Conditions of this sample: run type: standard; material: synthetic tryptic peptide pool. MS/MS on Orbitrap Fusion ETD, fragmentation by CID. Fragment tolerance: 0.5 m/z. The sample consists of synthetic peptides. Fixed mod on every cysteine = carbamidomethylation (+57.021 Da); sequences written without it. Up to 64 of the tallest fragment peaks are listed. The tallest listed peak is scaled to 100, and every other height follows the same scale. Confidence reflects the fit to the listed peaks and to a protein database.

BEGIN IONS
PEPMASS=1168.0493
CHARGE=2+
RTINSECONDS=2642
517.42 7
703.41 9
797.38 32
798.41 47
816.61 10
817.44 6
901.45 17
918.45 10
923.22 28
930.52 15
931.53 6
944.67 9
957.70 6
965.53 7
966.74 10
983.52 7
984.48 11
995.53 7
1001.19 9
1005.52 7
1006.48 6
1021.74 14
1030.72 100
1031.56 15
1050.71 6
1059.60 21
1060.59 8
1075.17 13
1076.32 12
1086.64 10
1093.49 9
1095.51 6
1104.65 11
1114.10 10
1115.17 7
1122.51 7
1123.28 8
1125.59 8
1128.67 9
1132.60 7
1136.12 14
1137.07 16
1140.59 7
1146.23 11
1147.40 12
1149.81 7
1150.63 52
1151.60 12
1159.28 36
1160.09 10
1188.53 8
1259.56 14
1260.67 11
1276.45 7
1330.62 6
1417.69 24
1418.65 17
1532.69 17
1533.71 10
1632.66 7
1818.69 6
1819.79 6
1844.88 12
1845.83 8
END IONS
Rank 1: CDAGSPSKDSAAEENLWSLVAK 99%
Modifications: only the fixed ones; Formula: C98H155N27O37S; Monoisotopic mass: 2334.0798 Da; Precursor mass error: +1.8 ppm; Bond coverage: 12 of 21; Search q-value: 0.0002; Observed mass: 2334.084 Da
Fragment ions:
517.42	y_5
703.41	y_6
798.41	y_7-H2O
816.61	y_7 or b_16²⁺
918.45	b_9
923.22	y_17²⁺
930.52	y_8
931.53	y_8 isotope
966.74	y_18²⁺
1005.52	b_10
1030.72	y_20²⁺
1059.60	y_9
1060.59	y_9 isotope
1147.40	b_12
1159.28	p-H2O²⁺
1188.53	y_10
1259.56	y_11
1260.67	y_11 isotope
1276.45	b_13
1330.62	y_12
1417.69	y_13
1418.65	y_13 isotope
1532.69	y_14
1533.71	y_14 isotope
1632.66	b_16
1818.69	b_17
1819.79	b_17 isotope
1844.88	y_17
1845.83	y_17 isotope